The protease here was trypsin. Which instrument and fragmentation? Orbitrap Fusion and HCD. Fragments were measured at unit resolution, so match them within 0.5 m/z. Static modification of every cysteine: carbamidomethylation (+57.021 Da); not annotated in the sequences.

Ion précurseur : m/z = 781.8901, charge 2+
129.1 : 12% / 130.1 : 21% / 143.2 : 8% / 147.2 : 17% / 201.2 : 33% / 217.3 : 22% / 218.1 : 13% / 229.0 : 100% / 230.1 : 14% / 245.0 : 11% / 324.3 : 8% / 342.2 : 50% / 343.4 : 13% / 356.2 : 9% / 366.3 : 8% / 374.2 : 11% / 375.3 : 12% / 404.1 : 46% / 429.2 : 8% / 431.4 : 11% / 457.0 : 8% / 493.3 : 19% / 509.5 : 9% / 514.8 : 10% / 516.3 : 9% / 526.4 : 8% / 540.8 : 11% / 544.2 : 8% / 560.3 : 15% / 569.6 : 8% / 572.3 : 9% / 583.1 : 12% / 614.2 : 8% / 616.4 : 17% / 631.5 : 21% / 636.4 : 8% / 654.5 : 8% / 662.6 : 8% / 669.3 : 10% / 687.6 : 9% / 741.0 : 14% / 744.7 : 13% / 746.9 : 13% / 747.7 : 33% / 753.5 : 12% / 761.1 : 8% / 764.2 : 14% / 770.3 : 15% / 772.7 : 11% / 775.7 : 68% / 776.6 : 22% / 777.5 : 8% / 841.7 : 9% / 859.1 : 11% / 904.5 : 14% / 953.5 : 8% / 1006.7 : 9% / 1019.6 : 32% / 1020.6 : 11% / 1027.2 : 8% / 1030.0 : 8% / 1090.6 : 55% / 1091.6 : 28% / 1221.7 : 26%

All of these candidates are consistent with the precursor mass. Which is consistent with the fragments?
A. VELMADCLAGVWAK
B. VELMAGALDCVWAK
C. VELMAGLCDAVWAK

A, which is VELMADCLAGVWAK. Series b and y, matched ions: 13 for A, 9 for B and 9 for C.

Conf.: 0.99
Assigned peaks: y1 = 147.2 | y3 = 404.1 | y5 = 560.3 | y6 = 631.5 | y8 = 904.5 | y9 = 1019.6 | y10 = 1090.6 | y11 = 1221.7 | b2 = 229.0 | b3 = 342.2 | b5 = 544.2 | y1-H2O = 129.1 | y1-NH3 = 130.1 | b3-H2O = 324.3 | b5-H2O = 526.4 | a2 = 201.2 | a5 = 516.3 | y9 iso1 = 1020.6 | y10 iso1 = 1091.6